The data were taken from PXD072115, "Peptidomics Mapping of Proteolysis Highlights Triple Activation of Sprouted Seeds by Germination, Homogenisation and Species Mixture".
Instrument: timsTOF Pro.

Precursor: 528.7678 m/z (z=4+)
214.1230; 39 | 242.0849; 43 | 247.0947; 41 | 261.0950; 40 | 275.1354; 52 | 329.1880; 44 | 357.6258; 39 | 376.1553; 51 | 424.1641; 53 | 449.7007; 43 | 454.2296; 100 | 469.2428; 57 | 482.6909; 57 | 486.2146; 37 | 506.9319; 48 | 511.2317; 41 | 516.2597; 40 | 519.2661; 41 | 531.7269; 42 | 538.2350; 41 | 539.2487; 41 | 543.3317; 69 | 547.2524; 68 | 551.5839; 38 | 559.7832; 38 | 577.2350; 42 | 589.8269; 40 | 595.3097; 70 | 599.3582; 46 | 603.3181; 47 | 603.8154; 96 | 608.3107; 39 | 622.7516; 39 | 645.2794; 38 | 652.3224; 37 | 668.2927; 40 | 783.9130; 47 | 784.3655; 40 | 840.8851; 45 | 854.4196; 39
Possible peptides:
1. FGVNEFVNPKEHDKPVQQ | 60%
Measured neutral mass: 2111.042 Da
Ions assigned:
275.1354 → y2
454.2296 → y4-NH3
547.2524 → b5
599.3582 → y5
603.3181 → y10²⁺